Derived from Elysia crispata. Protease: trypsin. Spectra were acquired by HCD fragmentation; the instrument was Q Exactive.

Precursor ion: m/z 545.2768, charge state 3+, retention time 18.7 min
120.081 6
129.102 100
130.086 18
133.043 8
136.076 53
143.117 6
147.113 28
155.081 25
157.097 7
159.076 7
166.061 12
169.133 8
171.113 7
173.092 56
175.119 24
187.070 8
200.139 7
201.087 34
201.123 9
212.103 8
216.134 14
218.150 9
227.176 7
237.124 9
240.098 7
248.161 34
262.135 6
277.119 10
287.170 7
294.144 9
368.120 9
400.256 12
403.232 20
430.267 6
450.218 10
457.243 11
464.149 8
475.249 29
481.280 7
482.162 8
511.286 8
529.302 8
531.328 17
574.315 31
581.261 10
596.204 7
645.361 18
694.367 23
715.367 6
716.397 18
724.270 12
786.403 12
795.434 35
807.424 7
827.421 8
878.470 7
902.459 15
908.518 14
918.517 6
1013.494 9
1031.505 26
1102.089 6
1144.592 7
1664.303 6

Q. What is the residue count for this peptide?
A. The peptide has 15 residues.

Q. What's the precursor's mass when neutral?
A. (m/z − 1.00728) × 3 = 1632.809 Da.

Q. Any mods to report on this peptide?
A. No, none to report.

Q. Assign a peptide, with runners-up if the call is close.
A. NPVHNGHALLMSDTK
Match probability: 0.99

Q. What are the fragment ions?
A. 147.113 [y1] | 248.161 [y2] | 450.218 [y4] | 581.261 [y5] | 807.424 [y7] | 878.470 [y8] | 212.103 [b2] | 129.102 [y1-H2O] | 130.086 [y1-NH3] | 173.092 [y3-H2O++] | 294.144 [b3-NH3]
Probably co-isolated: AEASKIEGEAAVEQAK (3+, m/z 544.28): 201.087 [b2] | 218.150 [y2] | 475.249 [y4] | 645.361 [y6] | 716.397 [y7] | 786.403 [b8] | 902.459 [y9] | 1031.505 [y10] | 1144.592 [y11]